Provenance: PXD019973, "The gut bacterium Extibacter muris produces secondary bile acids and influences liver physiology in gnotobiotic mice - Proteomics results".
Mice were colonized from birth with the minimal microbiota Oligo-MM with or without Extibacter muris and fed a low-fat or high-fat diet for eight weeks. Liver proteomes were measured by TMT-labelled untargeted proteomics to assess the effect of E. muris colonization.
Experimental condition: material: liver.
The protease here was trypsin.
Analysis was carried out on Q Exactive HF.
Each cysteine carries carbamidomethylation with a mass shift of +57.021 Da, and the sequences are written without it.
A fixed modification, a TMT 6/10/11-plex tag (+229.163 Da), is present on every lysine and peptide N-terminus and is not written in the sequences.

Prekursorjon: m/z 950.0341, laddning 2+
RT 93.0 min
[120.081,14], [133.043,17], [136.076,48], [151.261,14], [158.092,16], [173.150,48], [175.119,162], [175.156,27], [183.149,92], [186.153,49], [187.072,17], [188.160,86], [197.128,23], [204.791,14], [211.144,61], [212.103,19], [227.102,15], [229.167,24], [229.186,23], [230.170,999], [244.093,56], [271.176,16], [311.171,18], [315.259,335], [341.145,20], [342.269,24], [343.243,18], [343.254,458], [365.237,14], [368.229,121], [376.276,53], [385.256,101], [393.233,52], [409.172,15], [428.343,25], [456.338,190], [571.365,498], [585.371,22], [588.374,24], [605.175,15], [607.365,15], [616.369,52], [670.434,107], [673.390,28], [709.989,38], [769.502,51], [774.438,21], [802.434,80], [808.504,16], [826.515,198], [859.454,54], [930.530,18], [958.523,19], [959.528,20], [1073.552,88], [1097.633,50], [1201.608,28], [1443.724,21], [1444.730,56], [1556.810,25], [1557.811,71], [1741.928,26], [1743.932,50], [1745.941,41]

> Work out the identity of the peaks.
y1	175.119
y3	385.256
y5	585.371
y7	826.515
y10	1097.633
y13	1443.724
y14	1556.810
b1	343.254
b2	456.338
b3	616.369
b4	673.390
b5	802.434
b6	859.454
b7	958.523
b8	1073.552
b9	1201.608
y1-NH3	158.092
y2-NH3	271.176
y3-NH3	368.229
y7-H2O	808.504
a1	315.259
a2	428.343
a3	588.374
a5	774.438
a7	930.530
int(LP-CO)	183.149
int(GE)	187.072
int(LP)	211.144
int(DQ)	244.093
immonium C(cam)	133.043
whole tag	230.170
b7 isotope	959.528

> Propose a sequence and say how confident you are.
ILCGEGVDQLSLPLR
How sure: 0.99

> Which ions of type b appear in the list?
b1, b2, b3, b4, b5, b6, b7, b8 and b9.

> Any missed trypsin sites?
The peptide contains none.

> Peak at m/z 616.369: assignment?
The identity of the m/z 616.369 peak is b3: the first 3 residues (ILC), charge 1+.